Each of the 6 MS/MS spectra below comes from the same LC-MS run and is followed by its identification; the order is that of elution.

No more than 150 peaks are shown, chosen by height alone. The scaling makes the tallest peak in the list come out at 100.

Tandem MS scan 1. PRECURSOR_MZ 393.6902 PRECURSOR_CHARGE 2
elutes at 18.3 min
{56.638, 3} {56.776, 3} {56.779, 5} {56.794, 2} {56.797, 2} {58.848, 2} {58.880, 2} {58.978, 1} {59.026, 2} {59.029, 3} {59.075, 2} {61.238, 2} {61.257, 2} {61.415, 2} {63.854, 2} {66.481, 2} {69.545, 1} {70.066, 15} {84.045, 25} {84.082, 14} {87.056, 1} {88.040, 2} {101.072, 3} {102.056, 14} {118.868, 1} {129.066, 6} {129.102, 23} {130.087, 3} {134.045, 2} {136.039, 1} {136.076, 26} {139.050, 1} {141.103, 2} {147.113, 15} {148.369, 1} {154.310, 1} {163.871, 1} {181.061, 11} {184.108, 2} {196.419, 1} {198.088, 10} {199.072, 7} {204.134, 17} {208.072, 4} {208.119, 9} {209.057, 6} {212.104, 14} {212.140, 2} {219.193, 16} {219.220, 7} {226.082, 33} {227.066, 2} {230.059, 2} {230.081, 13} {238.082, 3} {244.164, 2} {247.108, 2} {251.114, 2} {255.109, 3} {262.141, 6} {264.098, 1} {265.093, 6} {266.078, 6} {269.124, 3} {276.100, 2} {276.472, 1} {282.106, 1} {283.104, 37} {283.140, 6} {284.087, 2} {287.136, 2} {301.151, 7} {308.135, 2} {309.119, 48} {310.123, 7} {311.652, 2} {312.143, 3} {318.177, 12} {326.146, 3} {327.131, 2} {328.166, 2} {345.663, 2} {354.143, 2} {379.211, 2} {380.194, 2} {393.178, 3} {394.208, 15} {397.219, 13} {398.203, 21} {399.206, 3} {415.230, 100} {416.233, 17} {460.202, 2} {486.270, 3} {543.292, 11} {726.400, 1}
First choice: ENGAPNGK
How sure: confident, 99%
Protein: Heat shock protein 26 (Hsp26, P02517)
Species: Drosophila melanogaster
Stretches of unproven order: E1-N2
Peak annotations:
147.113	y1
204.134	y2
318.177	y3
415.230	y4
208.119	y4++
486.270	y5
543.292	y6
129.102	y1-H2O
130.087	y1-NH3
301.151	y3-NH3
397.219	y4-H2O
398.203	y4-NH3
226.082	b2-H2O
227.066	b2-NH3
283.104	b3-H2O
284.087	b3-NH3
354.143	b4-H2O
102.056	a1
101.072	int(GA-CO)
129.066	int(GA)
184.108	int(PN-CO)
212.104	int(PN)
269.124	int(PNG)
283.140	int(APN)
70.066	imm P
84.045	imm E-H2O
84.082	imm K-NH3
87.056	imm N
399.206	y4-NH3 isotope
416.233	y4 isotope

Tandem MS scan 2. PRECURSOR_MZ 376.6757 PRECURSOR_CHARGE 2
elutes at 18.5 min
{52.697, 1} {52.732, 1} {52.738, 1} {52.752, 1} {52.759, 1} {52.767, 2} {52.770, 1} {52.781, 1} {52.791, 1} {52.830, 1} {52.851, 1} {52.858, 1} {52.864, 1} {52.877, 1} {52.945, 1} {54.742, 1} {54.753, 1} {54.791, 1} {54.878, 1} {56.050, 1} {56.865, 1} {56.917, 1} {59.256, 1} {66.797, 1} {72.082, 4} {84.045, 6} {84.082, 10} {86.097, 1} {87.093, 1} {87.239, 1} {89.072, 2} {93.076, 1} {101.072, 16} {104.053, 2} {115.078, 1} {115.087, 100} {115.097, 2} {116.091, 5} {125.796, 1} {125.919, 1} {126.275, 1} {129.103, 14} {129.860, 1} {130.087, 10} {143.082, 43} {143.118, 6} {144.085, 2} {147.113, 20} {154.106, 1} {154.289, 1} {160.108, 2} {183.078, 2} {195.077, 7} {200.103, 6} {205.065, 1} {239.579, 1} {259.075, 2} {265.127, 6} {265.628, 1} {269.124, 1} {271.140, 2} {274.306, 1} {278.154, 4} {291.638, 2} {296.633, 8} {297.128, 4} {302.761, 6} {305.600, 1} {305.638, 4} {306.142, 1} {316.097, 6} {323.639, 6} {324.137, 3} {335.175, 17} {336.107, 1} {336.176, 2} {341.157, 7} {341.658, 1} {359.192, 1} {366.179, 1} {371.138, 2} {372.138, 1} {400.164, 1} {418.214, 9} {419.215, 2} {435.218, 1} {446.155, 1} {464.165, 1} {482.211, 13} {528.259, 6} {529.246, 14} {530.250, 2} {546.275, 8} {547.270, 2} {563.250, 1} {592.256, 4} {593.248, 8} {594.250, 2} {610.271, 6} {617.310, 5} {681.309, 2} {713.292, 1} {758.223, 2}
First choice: AAQM(ox)GMK
How sure: confident, 99%
Protein: Dihydrolipoyl dehydrogenase (Dld, Q9VVL7)
Species: Drosophila melanogaster
Stretches of unproven order: none
Peak annotations:
147.113	y1
278.154	y2
335.175	y3
482.211	y4
610.271	y5
305.638	y5++
681.309	y6
341.157	y6++
143.082	b2
271.140	b3
129.103	y1-H2O
130.087	y1-NH3
418.214	y4-CH4SO
546.275	y5-CH4SO
593.248	y5-NH3
297.128	y5-NH3++
617.310	y6-CH4SO
400.164	b4-H2O
115.087	a2
200.103	int(AQ)
205.065	int(M(ox)G)
336.107	int(M(ox)GM)
464.165	int(QM(ox)GM)
84.045	imm Q-NH3
84.082	imm K-NH3
101.072	imm Q
104.053	imm M
116.091	a2 isotope
144.085	b2 isotope
306.142	y5++ isotope
336.176	y3 isotope
341.658	y6++ isotope
419.215	y4-CH4SO isotope
594.250	y5-NH3 isotope

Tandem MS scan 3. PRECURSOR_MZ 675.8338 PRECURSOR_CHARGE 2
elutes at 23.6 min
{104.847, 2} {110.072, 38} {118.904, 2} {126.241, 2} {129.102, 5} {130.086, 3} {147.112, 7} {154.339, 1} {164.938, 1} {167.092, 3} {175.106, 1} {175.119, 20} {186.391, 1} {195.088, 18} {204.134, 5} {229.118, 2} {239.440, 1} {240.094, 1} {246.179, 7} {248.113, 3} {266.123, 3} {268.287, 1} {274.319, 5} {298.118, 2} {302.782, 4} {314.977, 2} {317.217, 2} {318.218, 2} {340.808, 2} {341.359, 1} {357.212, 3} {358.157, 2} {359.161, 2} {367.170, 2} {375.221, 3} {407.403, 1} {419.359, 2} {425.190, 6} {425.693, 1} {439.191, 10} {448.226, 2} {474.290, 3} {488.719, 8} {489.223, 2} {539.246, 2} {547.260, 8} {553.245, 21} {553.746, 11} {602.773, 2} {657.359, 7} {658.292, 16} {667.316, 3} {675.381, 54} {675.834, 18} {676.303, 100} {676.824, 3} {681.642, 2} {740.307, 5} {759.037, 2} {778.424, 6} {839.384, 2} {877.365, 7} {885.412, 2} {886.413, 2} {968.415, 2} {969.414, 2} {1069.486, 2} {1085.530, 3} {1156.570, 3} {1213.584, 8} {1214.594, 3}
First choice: HGATVC(cam)NHVEVK
How sure: confident, 99%
Protein: Glycerol-3-phosphate dehydrogenase (Gpo1, Q7K569)
Species: Drosophila melanogaster
Stretches of unproven order: C6-N7
Peak annotations:
147.112	y1
246.179	y2
375.221	y3
474.290	y4
885.412	y7
1085.530	y9
1156.570	y10
1213.584	y11
195.088	b2
266.123	b3
367.170	b4
740.307	b7
877.365	b8
439.191	b8++
488.719	b9++
553.245	b10++
602.773	b11++
129.102	y1-H2O
130.086	y1-NH3
357.212	y3-H2O
248.113	b3-H2O
448.226	b5-H2O
167.092	a2
667.316	precursor-NH3++
229.118	int(VE)
110.072	imm H
489.223	b9++ isotope
553.746	b10++ isotope
886.413	y7 isotope
1214.594	y11 isotope

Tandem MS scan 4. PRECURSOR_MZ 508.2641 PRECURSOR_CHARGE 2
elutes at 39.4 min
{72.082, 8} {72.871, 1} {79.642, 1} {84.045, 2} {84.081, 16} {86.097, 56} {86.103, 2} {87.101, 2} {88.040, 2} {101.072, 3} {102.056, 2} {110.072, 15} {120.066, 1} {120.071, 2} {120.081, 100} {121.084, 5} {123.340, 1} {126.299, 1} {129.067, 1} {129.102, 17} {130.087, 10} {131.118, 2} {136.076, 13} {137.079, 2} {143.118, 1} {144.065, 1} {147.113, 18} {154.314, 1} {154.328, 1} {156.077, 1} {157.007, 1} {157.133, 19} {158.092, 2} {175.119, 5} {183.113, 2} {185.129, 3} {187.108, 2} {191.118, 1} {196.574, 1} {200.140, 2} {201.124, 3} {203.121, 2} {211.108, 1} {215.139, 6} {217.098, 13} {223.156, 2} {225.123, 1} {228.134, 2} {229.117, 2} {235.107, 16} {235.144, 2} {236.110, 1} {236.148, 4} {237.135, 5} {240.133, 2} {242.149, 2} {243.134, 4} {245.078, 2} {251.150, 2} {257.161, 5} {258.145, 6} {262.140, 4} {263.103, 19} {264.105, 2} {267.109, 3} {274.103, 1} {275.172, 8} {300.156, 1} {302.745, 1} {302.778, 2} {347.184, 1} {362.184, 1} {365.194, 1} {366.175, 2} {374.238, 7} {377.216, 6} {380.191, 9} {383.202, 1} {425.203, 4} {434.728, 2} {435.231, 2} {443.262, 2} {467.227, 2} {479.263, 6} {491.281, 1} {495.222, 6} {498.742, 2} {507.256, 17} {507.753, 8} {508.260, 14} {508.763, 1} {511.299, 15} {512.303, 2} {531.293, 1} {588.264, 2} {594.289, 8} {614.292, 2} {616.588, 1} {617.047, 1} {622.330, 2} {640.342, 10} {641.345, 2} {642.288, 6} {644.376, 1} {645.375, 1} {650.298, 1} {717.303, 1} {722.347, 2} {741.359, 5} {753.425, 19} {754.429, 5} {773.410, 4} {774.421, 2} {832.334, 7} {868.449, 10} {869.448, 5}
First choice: FDLEHVQK
How sure: confident, 99%
Protein: Isoform 7 of Troponin I (wupA, P36188-8)
Species: Drosophila melanogaster
Stretches of unproven order: none
Peak annotations:
147.113	y1
275.172	y2
374.238	y3
511.299	y4
640.342	y5
753.425	y6
377.216	y6++
868.449	y7
434.728	y7++
263.103	b2
642.288	b5
741.359	b6
129.102	y1-H2O
130.087	y1-NH3
257.161	y2-H2O
258.145	y2-NH3
622.330	y5-H2O
235.107	a2
614.292	a5
200.140	int(VQ-CO)
201.124	int(DL-CO)
215.139	int(LE-CO)
225.123	int(LE-H2O)
228.134	int(VQ)
229.117	int(DL)
237.135	int(HV)
243.134	int(LE)
267.109	int(EH)
362.184	int(LEH-H2O)
365.194	int(HVQ)
366.175	int(EHV)
380.191	int(LEH)
479.263	int(LEHV)
495.222	int(DLEH)
72.082	imm V
84.045	imm E-H2O
84.081	imm K-NH3
86.097	imm L/I
88.040	imm D
101.072	imm Q
102.056	imm E
110.072	imm H
120.081	imm F
87.101	imm L/I isotope
121.084	imm F isotope
236.110	a2 isotope
264.105	b2 isotope
435.231	y7++ isotope
512.303	y4 isotope
641.345	y5 isotope
754.429	y6 isotope
869.448	y7 isotope
Further peaks fit a co-eluting peptide: ALDEYYDK, 2+, precursor 508.73. Ions: b2 185.129, y2 262.140, b3 300.156, y3 425.203, y4 588.264, y6 832.334

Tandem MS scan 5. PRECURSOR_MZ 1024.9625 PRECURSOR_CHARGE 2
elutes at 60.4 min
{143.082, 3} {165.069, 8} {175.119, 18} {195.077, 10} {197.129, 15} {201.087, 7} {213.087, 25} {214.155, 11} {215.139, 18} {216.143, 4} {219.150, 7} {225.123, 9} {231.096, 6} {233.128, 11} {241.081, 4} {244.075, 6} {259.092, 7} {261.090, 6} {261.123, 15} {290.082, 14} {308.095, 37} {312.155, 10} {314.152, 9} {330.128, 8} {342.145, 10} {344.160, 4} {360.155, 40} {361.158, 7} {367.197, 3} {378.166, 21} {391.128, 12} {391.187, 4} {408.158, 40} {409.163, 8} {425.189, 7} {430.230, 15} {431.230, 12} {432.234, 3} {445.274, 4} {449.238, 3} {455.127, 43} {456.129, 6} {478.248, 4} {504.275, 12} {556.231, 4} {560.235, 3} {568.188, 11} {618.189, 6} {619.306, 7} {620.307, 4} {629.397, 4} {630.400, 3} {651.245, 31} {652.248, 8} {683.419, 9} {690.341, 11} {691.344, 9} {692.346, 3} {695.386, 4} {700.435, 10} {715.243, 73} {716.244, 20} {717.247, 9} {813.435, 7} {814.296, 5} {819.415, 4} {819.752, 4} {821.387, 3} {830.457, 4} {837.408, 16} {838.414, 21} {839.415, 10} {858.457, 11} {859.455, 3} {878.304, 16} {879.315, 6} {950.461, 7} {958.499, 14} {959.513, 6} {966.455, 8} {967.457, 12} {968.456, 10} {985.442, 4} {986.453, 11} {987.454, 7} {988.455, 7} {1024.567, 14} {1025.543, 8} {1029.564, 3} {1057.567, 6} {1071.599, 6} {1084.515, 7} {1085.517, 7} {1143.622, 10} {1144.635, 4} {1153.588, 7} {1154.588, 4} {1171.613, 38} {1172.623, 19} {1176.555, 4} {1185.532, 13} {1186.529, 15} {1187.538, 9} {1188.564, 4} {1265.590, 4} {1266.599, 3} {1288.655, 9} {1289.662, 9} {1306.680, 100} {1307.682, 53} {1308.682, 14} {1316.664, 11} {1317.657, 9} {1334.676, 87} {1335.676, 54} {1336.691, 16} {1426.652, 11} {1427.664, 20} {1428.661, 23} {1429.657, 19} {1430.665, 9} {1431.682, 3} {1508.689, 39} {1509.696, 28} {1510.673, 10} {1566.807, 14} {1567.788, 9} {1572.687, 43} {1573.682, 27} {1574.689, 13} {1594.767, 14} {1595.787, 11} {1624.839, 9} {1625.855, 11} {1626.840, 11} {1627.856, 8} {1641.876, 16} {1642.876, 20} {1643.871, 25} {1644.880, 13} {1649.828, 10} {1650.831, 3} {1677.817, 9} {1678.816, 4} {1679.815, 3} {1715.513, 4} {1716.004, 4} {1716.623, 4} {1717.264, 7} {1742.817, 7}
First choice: ETFVPLRDVNYPYM(ox)C(cam)E
How sure: confident, 99%
Protein: Multifunctional fusion protein (P5CDh1, Q8T3P0)
Species: Drosophila melanogaster
Stretches of unproven order: E1-T2, P5-D8, C15-E16
Peak annotations:
308.095	y2
455.127	y3
618.189	y4
715.243	y5
878.304	y6
1572.687	y12
231.096	b2
378.166	b3
958.499	b8
1057.567	b9
1171.613	b10
1334.676	b11
290.082	y2-H2O
391.128	y3-CH4SO
651.245	y5-CH4SO
1508.689	y12-CH4SO
213.087	b2-H2O
360.155	b3-H2O
1316.664	b11-H2O
1143.622	a10
1306.680	a11
408.158	int(PYM(ox))
568.188	int(PYM(ox)C(cam))
695.386	int(PLRDVN)
361.158	b3-H2O isotope
409.163	int(PYM(ox)) isotope
456.129	y3 isotope
652.248	y5-CH4SO isotope
716.244	y5 isotope
717.247	y5 2nd isotope
879.315	y6 isotope
1144.635	a10 isotope
1172.623	b10 isotope
1307.682	a11 isotope
1308.682	a11 2nd isotope
1317.657	b11-H2O isotope
1335.676	b11 isotope
1509.696	y12-CH4SO isotope
1573.682	y12 isotope
1574.689	y12 2nd isotope

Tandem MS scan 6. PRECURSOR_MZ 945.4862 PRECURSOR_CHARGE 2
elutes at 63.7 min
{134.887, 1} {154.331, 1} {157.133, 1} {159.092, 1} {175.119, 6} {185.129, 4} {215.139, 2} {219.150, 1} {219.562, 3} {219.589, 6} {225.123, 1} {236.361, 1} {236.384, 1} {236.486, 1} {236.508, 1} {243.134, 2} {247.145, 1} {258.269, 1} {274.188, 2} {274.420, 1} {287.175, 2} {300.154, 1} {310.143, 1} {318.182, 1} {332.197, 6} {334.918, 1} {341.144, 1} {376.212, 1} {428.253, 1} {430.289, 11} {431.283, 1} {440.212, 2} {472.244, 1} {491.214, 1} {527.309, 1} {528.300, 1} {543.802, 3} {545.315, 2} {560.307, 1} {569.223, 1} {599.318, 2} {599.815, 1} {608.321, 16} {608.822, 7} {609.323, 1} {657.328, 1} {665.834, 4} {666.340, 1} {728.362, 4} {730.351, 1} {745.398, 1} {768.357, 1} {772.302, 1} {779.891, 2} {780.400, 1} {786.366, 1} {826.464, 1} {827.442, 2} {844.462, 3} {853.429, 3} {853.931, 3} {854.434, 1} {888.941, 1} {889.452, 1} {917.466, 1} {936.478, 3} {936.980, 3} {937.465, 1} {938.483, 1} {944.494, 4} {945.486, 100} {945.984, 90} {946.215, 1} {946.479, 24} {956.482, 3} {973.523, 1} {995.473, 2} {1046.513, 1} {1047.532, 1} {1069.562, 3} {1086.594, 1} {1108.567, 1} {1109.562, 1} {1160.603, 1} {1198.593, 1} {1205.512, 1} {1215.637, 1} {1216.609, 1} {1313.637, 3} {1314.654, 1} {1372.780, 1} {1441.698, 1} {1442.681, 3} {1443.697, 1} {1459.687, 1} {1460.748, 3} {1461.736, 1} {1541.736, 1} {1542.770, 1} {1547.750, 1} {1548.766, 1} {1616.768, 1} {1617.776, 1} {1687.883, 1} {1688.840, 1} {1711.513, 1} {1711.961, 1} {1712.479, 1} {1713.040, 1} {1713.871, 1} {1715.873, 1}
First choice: LAFVEDELEVAEDRVR
How sure: confident, 99%
Protein: Tropomyosin-2 (Tm2, P09491)
Species: Drosophila melanogaster
Stretches of unproven order: none
Peak annotations:
175.119	y1
274.188	y2
430.289	y3
545.315	y4
745.398	y6
844.462	y7
973.523	y8
1086.594	y9
543.802	y9++
1215.637	y10
608.321	y10++
665.834	y11++
1459.687	y12
730.351	y12++
779.891	y13++
853.429	y14++
888.941	y15++
185.129	b2
332.197	b3
560.307	b5
917.466	b8
1046.513	b9
1216.609	b11
1616.768	b14
1715.873	b15
527.309	y4-H2O
728.362	y6-NH3
826.464	y7-H2O
827.442	y7-NH3
956.482	y8-NH3
1069.562	y9-NH3
599.318	y10-H2O++
1313.637	y11-NH3
1441.698	y12-H2O
1541.736	y13-NH3
1688.840	y14-NH3
657.328	b6-H2O
786.366	b7-H2O
1198.593	b11-H2O
1442.681	b13-H2O
157.133	a2
936.478	precursor-H2O++
945.486	precursor++
215.139	int(EL-CO)
219.150	int(FV-CO)
225.123	int(EL-H2O)
243.134	int(EL)
247.145	int(FV)
300.154	int(EVA)
318.182	int(AFV)
491.214	int(FVED)
599.815	y10-H2O++ isotope
608.822	y10++ isotope
609.323	y10++ 2nd isotope
666.340	y11++ isotope
780.400	y13++ isotope
853.931	y14++ isotope
854.434	y14++ 2nd isotope
936.980	precursor-H2O++ isotope
945.984	precursor++ isotope
946.479	precursor++ 2nd isotope
1617.776	b14 isotope

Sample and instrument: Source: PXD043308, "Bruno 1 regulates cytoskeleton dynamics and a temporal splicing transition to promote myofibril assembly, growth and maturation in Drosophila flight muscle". Organism(s): Drosophila melanogaster. The study examines how the CELF family RNA-binding protein Bruno 1 (Bru1) controls myofibril assembly, growth and maturation and a developmental splicing transition in Drosophila indirect flight muscle. Whole-proteome label-free mass spectrometry compared control (w1118) and bru1 mutant (bru1M2) flight muscle at 72 h after puparium formation and in 1-day adults, with 4 biological replicates per genotype, alongside mRNA-Seq. Digestion was done with trypsin. Spectra were acquired by HCD fragmentation; the instrument was Q Exactive HF.